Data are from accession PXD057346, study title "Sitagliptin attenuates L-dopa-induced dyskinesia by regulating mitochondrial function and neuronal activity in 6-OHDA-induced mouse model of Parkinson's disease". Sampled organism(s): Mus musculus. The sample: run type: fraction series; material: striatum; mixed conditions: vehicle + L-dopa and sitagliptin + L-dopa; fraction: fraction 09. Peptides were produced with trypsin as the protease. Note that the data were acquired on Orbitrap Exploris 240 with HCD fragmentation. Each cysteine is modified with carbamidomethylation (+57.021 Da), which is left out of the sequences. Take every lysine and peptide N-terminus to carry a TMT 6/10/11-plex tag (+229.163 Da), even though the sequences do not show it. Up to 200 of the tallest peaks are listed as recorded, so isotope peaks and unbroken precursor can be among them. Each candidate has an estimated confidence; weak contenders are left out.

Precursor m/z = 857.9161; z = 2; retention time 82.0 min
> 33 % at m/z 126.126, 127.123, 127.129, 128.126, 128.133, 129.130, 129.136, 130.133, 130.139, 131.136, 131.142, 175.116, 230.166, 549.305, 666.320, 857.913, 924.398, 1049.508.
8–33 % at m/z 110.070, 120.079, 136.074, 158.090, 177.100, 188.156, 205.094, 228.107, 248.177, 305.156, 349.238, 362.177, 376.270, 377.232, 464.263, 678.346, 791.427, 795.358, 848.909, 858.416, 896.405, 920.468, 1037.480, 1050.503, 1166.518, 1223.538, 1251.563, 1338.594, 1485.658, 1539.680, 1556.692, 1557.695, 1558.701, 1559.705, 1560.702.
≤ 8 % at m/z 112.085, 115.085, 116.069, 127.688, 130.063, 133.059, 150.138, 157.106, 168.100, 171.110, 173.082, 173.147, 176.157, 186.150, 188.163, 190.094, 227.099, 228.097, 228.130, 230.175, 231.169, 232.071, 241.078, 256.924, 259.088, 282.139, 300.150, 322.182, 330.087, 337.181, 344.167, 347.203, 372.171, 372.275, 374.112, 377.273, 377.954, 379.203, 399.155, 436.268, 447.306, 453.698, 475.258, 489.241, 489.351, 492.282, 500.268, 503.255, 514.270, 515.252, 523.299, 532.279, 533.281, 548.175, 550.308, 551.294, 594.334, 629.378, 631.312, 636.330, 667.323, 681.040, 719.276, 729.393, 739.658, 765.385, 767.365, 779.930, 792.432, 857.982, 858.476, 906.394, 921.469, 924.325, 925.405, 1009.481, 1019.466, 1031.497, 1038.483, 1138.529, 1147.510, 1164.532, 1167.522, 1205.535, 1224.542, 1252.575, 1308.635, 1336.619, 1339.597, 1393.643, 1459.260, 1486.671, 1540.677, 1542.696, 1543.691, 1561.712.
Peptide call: FSSDEELEGLGFR, 0.99
Mods: only the fixed ones | Formula: C73[13C]4H116N17[15N]O26 | Precursor mass error: -13.8 ppm | Intensity explained: 80% | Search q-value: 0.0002 | Source protein: Neuropilin and tolloid-like protein 2 (Neto2, Q8BNJ6) | Neutral mass: 1713.818 Da | Order taken from the database: none
Peak assignments: imm. R-NH3 112.085, imm. F 120.079, reporter 126.126, reporter 127.123, reporter 127.129, reporter 128.126, reporter 128.133, reporter 129.130, reporter 129.136, reporter 130.133, reporter 130.139, reporter 131.136, reporter 131.142, y1-H2O 157.106, y1-NH3 158.090, GL internal 171.110, y1 175.116, GF-CO internal 177.100, GF internal 205.094, GLG internal 228.130, intact tag 230.166, intact tag isotope 231.169, EE-H2O internal 241.078, EE internal 259.088, LEG-H2O internal 282.139, LEG internal 300.150, y2-NH3 305.156, y2 322.182, a1 349.238, y3-NH3 362.177, EEL internal 372.171, DEE internal 374.112, b1 377.232, y3 379.203, a2 436.268, b2 464.263, y4-NH3 475.258, y4 492.282, a3 523.299, y5-NH3 532.279, y5-NH3 isotope 533.281, y5 549.305, y5 isotope 550.308, b3 551.294, b4 666.320, b4 isotope 667.323, y6 678.346, a5 767.365, y7 791.427, y7 isotope 792.432, b5 795.358, parent-H2O++ 848.909, parent++ 857.913, parent++ isotope 858.416, a6 896.405, b6-H2O 906.394, y8 920.468, y8 isotope 921.469, b6 924.398, b6 isotope 925.405, a7 1009.481, b7-H2O 1019.466, y9-H2O 1031.497, b7 1037.480, b7 isotope 1038.483, y9 1049.508, y9 isotope 1050.503, a8 1138.529, y10-NH3 1147.510, y10 1164.532, b8 1166.518, b8 isotope 1167.522, b9-H2O 1205.535, b9 1223.538, b9 isotope 1224.542, y11 1251.563, y11 isotope 1252.575, a10 1308.635, b10 1336.619, y12 1338.594, y12 isotope 1339.597, b11 1393.643